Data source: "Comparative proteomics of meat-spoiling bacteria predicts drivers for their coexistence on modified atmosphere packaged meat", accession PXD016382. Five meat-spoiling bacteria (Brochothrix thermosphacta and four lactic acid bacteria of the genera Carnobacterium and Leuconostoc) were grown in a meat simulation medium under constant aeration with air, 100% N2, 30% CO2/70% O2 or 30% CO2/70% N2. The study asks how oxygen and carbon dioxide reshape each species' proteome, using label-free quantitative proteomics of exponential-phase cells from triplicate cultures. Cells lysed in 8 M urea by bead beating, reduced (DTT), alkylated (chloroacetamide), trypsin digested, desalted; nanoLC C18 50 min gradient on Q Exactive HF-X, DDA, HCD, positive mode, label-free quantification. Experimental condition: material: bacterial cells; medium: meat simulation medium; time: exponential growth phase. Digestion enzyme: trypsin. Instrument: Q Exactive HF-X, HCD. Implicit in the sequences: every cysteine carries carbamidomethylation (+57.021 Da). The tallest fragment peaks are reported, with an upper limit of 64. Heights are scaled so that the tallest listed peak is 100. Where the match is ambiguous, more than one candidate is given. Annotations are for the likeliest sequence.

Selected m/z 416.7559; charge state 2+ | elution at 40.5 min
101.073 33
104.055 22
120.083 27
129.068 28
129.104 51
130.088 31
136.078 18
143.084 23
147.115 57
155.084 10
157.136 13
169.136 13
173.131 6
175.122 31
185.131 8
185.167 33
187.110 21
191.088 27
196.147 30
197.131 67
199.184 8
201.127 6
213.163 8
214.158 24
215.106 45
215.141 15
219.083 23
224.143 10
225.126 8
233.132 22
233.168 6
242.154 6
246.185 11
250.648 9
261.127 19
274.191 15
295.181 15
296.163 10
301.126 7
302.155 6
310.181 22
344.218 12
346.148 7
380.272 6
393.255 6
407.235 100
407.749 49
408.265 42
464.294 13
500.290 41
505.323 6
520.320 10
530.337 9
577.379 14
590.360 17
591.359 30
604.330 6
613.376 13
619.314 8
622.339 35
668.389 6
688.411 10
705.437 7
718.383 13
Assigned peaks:
y1 +K	147.115
y2 +Y	310.181
y3 +P	407.235
y4 +L	520.320
y5 +A	591.359
b2 +QI	242.154
y1-H2O	129.104
y1-NH3	130.088
b2-H2O	224.143
b2-NH3	225.126
b3-H2O	295.181
b3-NH3	296.163
b4-H2O	408.265
b5-H2O	505.323
b6-H2O	668.389
a1	101.073
a2	214.158
precursor-H2O++	407.749
immonium Y	136.078
Suggested sequence: QIALPYK (99%)
Share of listed intensity explained: 40%
Cleavages seen: 5 of 6
Protein match: RNA polymerase sigma factor SigA (sigA, A0A2R8A0Q2)
Residues: 37-43
Residues whose order the peaks leave open: Q1-I2